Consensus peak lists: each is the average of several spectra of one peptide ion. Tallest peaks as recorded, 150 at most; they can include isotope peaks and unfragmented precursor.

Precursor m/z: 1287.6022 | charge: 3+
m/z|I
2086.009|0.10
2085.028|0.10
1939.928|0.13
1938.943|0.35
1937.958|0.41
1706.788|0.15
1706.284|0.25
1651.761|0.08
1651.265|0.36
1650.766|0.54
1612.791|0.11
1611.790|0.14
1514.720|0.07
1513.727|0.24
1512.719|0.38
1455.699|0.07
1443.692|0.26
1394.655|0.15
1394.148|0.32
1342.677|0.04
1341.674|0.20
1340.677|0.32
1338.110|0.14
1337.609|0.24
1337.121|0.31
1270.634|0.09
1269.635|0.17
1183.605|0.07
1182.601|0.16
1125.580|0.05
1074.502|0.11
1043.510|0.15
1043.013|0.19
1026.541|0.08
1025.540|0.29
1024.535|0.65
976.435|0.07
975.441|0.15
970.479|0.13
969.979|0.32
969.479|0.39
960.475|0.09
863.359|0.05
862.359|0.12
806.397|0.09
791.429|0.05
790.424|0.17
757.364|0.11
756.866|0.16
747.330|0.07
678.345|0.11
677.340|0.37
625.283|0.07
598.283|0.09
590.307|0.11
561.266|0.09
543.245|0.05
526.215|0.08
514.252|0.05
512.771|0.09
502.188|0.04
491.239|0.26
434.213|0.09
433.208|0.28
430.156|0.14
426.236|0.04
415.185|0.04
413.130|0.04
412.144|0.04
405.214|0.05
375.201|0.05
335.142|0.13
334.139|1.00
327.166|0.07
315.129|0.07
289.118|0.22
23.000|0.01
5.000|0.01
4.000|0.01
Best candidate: DAFVQGEDIVLSEEN[Deamidated]EFPTQVGDASGTPHLSVGC[Carbamidomethyl]VR (very high)
Modified residues: deamidation on N15 and carbamidomethylation on C34 | Explained intensity: 90% | Backbone bonds with an ion: 21 of 35 | Taxon: Escherichia coli | Residues the ladder does not order: D1-F3, G6-E7, L11-E16, P18-Q20, P28-H29, G33-R36
Annotated peaks: y4 at 491.24; y5 at 590.31; y6 at 677.34; y7 at 790.42; y9 at 1024.54; y9 2+ at 512.77; y10 at 1125.58; y11 at 1182.60; y12 at 1269.64; y13 at 1340.68; y14 at 1455.70; y15 at 1512.72; y15 2+ at 756.87; y16 at 1611.79; y16 2+ at 806.40; y19 at 1937.96; y19 2+ at 969.48; y20 at 2085.03; y20 2+ at 1043.01; y26 2+ at 1394.15; y27 2+ at 1443.69; y31 2+ at 1650.77; b3 at 334.14; b4 at 433.21; b5 at 561.27; b7 at 747.33; b8 at 862.36; b9 at 975.44; b10 at 1074.50; y19-H2O 2+ at 960.48; y32-NH3 2+ at 1706.28; a4 at 405.21; internal QGE at 315.13; internal PTQ at 327.17; internal FVQ at 375.20; internal GEDI at 415.19; internal PTQV at 426.24; internal QGED at 430.16; internal PTQVGD at 598.28; b3 13C at 335.14; b4 13C at 434.21; y6 13C at 678.35; y15 2+ 13C at 757.36; y7 13C at 791.43; b8 13C at 863.36; y19 2+ 13C at 969.98; y19 2+ 13C2 at 970.48; b9 13C at 976.44; y9 13C at 1025.54; y9 13C2 at 1026.54; y20 2+ 13C at 1043.51; y11 13C at 1183.61; y12 13C at 1270.63; y13 13C at 1341.67; y13 13C2 at 1342.68; y26 2+ 13C at 1394.66; y15 13C at 1513.73; y15 13C2 at 1514.72; y16 13C at 1612.79; y31 2+ 13C at 1651.27; y31 2+ 13C2 at 1651.76; y32-NH3 2+ 13C at 1706.79; y19 13C at 1938.94; y19 13C2 at 1939.93; y20 13C at 2086.01

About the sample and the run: Organism of origin: Escherichia coli. Precursors were fragmented using HCD.